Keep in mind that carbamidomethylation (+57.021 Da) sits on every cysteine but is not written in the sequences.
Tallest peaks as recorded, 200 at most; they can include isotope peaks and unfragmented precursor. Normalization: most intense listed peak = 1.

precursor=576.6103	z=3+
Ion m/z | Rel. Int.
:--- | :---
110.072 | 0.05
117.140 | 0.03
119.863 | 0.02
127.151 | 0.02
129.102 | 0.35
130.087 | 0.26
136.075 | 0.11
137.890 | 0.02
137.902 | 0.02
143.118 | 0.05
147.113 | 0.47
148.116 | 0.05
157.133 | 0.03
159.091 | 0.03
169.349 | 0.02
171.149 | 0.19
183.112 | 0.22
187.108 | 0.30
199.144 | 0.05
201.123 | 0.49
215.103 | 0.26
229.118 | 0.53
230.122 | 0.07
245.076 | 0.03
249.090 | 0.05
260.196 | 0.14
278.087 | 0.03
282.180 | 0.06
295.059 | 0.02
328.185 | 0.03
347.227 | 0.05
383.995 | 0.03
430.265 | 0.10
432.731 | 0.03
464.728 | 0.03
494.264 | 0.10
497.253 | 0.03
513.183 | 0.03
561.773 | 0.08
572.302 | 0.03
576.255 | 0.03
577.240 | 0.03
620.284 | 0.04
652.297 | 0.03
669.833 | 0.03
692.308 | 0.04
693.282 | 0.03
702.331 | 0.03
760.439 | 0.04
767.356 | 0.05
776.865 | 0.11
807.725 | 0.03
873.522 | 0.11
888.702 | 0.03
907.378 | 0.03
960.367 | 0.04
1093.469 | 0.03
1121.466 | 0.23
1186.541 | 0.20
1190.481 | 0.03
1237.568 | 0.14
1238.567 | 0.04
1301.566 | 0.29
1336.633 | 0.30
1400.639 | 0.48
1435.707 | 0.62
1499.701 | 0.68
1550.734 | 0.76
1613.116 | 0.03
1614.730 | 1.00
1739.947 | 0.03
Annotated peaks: 1614.730 = y13; 1550.734 = y13-CH4SO; 1499.701 = y12; 1435.707 = y12-CH4SO; 229.118 = b2; 201.123 = a2; 1400.639 = y11; 147.113 = y1; 129.102 = y1-H2O; 187.108 = int(DV-CO); 1336.633 = y11-CH4SO; 1301.566 = y10; 130.087 = y1-NH3; 215.103 = int(DV); 1186.541 = y9; 171.149 = int(VV-CO); 1237.568 = y10-CH4SO; 260.196 = y2; 136.075 = imm(Y); 430.265 = y4-CH4SO; 494.264 = y4; 230.122 = b2 isotope; 199.144 = int(VV); 347.227 = y3; 148.116 = y1 isotope; 692.308 = y11-NH3++; 1238.567 = y10-CH4SO isotope; 328.185 = b3; 245.076 = int(DE); 464.728 = y7++; 432.731 = y7-CH4SO++
Proposed sequence: IDVVDEERYDM[Oxidation]SLK (confidence 0.99)
Mods: oxidation on M11; Monoisotopic mass: 1726.8084 Da; Matched intensity: 81%; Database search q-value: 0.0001; Source protein: Troponin I type 2B (skeletal, fast), Tandem duplicate 2 (tnni2b.2, Q6DHP2); Location: 68-81; Organism: Danio rerio; Precursor neutral mass: 1726.809 Da

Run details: The sample material stems from Danio rerio. The sample: material: larval heads. The protein sample was treated with trypsin for digestion. What were the spectra measured on? Q Exactive. Fragments with a clear isotope pattern were recalculated as singly charged ions.